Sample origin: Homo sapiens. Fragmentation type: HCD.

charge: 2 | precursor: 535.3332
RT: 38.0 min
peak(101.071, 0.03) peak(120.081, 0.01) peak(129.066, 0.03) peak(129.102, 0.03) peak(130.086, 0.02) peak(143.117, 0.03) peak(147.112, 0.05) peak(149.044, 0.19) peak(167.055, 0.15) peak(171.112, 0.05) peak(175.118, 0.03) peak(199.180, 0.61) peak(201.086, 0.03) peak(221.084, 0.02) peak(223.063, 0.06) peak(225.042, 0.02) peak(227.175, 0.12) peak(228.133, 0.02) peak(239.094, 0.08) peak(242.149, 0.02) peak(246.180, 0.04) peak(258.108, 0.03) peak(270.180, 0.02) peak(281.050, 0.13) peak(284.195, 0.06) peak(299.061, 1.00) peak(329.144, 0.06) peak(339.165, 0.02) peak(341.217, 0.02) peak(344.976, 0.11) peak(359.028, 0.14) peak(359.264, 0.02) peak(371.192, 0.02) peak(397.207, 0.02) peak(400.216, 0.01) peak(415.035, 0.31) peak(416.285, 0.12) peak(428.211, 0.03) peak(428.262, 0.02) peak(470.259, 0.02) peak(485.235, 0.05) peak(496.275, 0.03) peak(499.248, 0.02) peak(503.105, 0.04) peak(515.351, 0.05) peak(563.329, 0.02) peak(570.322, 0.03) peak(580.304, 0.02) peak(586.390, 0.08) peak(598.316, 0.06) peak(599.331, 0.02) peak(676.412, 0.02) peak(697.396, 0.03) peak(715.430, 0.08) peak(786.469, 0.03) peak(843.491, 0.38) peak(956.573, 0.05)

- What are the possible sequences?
  LLGAEAVGLVK
Reliability: 99%

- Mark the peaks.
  [(147.112, "y1"), (246.180, "y2"), (359.264, "y3"), (416.285, "y4"), (515.351, "y5"), (586.390, "y6"), (715.430, "y7"), (786.469, "y8"), (843.491, "y9"), (956.573, "y10"), (227.175, "b2"), (284.195, "b3"), (129.102, "y1-H2O"), (130.086, "y1-NH3"), (199.180, "a2"), (228.133, "internal AVG"), (242.149, "internal LGA"), (258.108, "internal GAE"), (270.180, "internal VGL"), (329.144, "internal GAEA"), (341.217, "internal AVGL"), (371.192, "internal LGAE")]

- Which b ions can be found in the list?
  b2 and b3.

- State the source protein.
  Anoctamin-10 (ANO10, Q9NW15), residues 80 to 90.

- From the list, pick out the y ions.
  y1, y2, y3, y4, y5, y6, y7, y8, y9 and y10.